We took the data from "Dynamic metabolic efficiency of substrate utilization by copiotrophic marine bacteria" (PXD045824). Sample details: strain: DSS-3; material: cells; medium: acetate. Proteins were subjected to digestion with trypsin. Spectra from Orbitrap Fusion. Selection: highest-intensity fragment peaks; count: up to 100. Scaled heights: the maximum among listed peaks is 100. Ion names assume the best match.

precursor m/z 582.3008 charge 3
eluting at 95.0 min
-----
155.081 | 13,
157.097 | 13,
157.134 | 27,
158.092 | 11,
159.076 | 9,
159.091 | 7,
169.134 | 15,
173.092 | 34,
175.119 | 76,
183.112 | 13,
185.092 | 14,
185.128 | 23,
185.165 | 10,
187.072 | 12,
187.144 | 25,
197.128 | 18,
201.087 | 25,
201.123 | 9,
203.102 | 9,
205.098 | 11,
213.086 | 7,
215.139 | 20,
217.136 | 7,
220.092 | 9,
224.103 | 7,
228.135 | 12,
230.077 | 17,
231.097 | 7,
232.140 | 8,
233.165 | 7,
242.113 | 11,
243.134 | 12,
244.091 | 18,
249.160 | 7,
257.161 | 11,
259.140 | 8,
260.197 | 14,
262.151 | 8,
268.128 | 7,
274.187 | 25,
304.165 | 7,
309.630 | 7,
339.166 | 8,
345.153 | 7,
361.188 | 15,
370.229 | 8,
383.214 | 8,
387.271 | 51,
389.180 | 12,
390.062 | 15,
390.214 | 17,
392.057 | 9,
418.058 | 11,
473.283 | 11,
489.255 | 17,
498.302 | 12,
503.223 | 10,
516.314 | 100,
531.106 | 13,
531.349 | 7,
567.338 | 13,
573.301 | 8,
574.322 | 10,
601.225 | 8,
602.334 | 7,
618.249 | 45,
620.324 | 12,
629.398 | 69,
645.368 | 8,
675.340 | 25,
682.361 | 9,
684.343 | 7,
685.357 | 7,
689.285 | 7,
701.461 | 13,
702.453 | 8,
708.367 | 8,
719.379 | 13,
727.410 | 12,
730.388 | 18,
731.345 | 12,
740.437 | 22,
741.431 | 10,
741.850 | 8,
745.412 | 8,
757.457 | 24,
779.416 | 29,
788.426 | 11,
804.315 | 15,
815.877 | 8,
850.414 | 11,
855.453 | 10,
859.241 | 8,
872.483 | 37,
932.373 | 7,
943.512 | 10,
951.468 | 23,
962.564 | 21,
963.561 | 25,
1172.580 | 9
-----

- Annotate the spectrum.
  m/z 175.119: y1 +R
m/z 274.187: y2 +V
m/z 387.271: y3 +I
m/z 516.314: y4 +E
m/z 629.398: y5 +L
m/z 757.457: y6 +Q
m/z 872.483: y7 +D
m/z 943.512: y8 +A
m/z 1172.580: y10 +ND
m/z 185.128: b2 +LA
m/z 573.301: b6
m/z 158.092: y1-17
m/z 257.161: y2-17
m/z 498.302: y4-18
m/z 370.229: y6-18^2+
m/z 855.453: y7-17
m/z 157.134: a2
m/z 224.103: internal PSG-18
m/z 242.113: internal PSG
m/z 389.180: internal PSGF
m/z 503.223: internal PSGFN
m/z 618.249: internal PSGFND

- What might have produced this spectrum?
  1) LAPSGFNDADQLEIVR, very strong

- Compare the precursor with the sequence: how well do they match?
  m/z (calc) = 582.3003; error = +0.8 ppm.

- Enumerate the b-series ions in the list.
  b2 and b6.